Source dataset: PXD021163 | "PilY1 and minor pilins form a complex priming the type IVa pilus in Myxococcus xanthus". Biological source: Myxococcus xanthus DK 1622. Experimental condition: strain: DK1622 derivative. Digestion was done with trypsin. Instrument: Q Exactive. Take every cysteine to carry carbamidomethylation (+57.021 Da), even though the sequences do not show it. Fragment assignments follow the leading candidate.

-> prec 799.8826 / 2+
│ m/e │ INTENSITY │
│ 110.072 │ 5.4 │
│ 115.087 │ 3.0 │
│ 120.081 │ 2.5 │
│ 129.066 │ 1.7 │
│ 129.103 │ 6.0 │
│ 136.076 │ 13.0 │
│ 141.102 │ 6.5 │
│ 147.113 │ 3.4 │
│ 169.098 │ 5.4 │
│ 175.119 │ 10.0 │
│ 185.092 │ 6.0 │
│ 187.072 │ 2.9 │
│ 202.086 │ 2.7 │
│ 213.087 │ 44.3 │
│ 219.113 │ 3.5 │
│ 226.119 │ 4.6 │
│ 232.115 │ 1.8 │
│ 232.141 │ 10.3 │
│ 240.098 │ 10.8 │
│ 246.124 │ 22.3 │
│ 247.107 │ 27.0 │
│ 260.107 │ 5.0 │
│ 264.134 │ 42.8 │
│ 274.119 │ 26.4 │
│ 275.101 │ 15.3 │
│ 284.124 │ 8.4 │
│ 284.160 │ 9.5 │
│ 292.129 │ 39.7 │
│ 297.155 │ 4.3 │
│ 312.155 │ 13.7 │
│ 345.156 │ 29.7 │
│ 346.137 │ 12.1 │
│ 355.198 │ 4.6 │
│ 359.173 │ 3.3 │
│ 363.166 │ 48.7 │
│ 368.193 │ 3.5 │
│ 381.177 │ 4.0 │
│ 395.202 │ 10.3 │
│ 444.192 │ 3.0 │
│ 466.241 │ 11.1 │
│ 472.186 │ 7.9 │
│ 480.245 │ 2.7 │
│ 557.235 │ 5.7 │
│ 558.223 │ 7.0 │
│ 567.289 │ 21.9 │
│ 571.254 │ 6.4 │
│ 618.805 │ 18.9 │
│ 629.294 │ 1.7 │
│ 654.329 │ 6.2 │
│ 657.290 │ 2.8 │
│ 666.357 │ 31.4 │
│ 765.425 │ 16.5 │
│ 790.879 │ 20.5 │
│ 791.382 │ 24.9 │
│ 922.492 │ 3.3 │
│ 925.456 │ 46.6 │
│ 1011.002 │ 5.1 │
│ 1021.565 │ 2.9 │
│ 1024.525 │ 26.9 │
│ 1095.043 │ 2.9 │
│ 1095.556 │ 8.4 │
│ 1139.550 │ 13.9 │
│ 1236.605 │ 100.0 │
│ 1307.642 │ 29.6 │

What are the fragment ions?
175.119 y1 +R
232.141 y2 +G
395.202 y3 +Y
466.241 y4 +A
567.289 y5 +T
666.357 y6 +V
765.425 y7 +V
925.456 y8 +C
1024.525 y9 +V
1139.550 y10 +D
1236.605 y11 +P
618.805 y11++
1307.642 y12 +A
654.329 y12++
292.129 b2 +QY
363.166 b3 +A
274.119 b2-H2O
275.101 b2-NH3
345.156 b3-H2O
346.137 b3-NH3
557.235 b5-H2O
558.223 b5-NH3
657.290 b6-NH3
264.134 a2
790.879 precursor-H2O++
141.102 int AP-CO
169.098 int AP
185.092 int PD-CO
213.087 int PD
260.107 int VC
284.124 int APD
312.155 int PDV
359.173 int VCV
472.186 int PDVC
571.254 int PDVCV
136.076 imm. Y
791.382 precursor-H2O++ isotope

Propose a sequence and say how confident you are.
{"QYAPDVCVVTAYGR": 0.99}

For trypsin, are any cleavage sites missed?
No site was missed.